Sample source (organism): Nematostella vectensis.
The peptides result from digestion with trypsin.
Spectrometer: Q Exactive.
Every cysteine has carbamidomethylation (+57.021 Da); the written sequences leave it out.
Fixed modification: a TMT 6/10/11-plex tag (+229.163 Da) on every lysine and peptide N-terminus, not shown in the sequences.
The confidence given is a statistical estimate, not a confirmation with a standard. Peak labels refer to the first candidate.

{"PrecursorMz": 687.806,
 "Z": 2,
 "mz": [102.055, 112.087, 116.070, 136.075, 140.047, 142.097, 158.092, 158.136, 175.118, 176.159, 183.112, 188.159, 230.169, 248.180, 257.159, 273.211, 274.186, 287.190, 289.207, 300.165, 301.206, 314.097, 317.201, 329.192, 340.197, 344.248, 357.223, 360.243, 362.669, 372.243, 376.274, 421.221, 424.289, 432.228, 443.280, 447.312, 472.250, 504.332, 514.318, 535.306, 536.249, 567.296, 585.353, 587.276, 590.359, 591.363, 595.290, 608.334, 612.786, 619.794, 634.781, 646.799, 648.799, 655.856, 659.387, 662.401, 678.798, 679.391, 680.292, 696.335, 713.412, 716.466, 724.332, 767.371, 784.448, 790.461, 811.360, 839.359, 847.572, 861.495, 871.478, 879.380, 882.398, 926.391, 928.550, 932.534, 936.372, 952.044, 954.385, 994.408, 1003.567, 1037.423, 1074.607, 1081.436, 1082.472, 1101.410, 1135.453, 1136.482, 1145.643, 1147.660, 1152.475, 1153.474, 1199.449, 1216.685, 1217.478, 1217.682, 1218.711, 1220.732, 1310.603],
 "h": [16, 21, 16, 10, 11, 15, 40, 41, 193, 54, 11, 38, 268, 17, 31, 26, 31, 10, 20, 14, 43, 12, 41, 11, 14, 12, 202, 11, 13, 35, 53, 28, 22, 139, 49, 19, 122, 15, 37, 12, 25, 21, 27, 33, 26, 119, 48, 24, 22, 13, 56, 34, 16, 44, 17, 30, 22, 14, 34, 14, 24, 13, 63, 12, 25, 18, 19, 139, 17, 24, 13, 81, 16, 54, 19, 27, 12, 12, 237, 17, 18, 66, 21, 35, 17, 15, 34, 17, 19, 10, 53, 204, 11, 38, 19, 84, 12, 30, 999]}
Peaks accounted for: 175.118 y1 | 274.186 y2 | 421.221 y3 | 536.249 y4 | 317.201 b1 | 432.228 b2 | 595.290 b3 | 724.332 b4 | 839.359 b5 | 954.385 b6 | 1101.410 b7 | 158.092 y1-NH3 | 257.159 y2-NH3 | 357.223 y3-CH4SO | 472.250 y4-CH4SO | 587.276 y5-CH4SO | 879.380 y7-CH4SO | 994.408 y8-CH4SO | 936.372 b6-H2O | 1037.423 b7-CH4SO | 289.207 a1 | 567.296 a3 | 696.335 a4 | 811.360 a5 | 926.391 a6 | 678.798 parent-H2O²⁺ | 102.055 E immonium | 112.087 R-NH3 immonium | 136.075 Y immonium | 230.169 cleaved tag
Interpretation: SDYEDDM[+15.9949]VR 99%
Molecular formula: C53[13C]4H88N13[15N]O23S | Calculated monoisotopic mass: 1373.5972 Da | Bonds covered: 8 of 8 | Source protein: Uncharacterized protein (NEMVEDRAFT_v1g206837, A7S4V4) | Protein positions: 195-203 | Species: Nematostella vectensis | Precursor neutral mass: 1373.597 Da | Residues whose order the peaks leave open: none